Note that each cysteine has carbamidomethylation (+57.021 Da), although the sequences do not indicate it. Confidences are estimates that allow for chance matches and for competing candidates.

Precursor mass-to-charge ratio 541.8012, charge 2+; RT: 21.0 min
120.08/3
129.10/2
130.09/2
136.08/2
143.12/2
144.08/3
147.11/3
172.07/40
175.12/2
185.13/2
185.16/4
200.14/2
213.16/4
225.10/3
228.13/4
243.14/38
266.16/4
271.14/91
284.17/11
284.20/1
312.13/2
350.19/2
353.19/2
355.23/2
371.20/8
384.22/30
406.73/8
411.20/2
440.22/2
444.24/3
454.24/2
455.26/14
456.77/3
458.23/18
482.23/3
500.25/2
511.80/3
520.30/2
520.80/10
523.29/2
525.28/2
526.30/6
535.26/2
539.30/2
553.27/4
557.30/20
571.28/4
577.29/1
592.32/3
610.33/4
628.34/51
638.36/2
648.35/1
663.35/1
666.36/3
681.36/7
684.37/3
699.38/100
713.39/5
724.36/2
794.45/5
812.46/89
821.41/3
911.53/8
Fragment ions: 147.11 -> y1 +K, 284.17 -> y2 +H, 371.20 -> y3 +S, 458.23 -> y4 +S, 557.30 -> y5 +V, 628.34 -> y6 +A, 699.38 -> y7 +A, 350.19 -> y7^2+, 812.46 -> y8 +L, 406.73 -> y8^2+, 911.53 -> y9 +V, 172.07 -> b2 +(carb)-GA, 271.14 -> b3 +V, 384.22 -> b4 +L, 455.26 -> b5 +A, 526.30 -> b6 +A, 129.10 -> y1-H2O, 130.09 -> y1-NH3, 266.16 -> y2-H2O, 353.19 -> y3-H2O, 440.22 -> y4-H2O, 539.30 -> y5-H2O, 610.33 -> y6-H2O, 681.36 -> y7-H2O, 794.45 -> y8-H2O, 144.08 -> a2, 243.14 -> a3, 185.13 -> int. LA, 185.16 -> int. VL-CO, 213.16 -> int. VL, 225.10 -> int. SH, 284.20 -> int. AVL, 312.13 -> int. SSH, 355.23 -> int. AVLA
Best hit: (carb)-GAVLAAVSSHK
Certainty: 0.99
Modifications: carbamylation on the N-terminus
Formula: C46H79N15O15
Theoretical neutral mass: 1081.5880 Da
Mass error: -0.1 ppm
Intensity explained: 88%
Cleavages seen: 9 of 10
Species: Homo sapiens
Residues the ladder does not order: G1-A2

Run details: Taxonomy: Homo sapiens. Sample conditions: run type: fraction series; strain: HEK293; material: cells; fraction: 18. Peptides were produced with trypsin as the protease. Fragmentation type: HCD.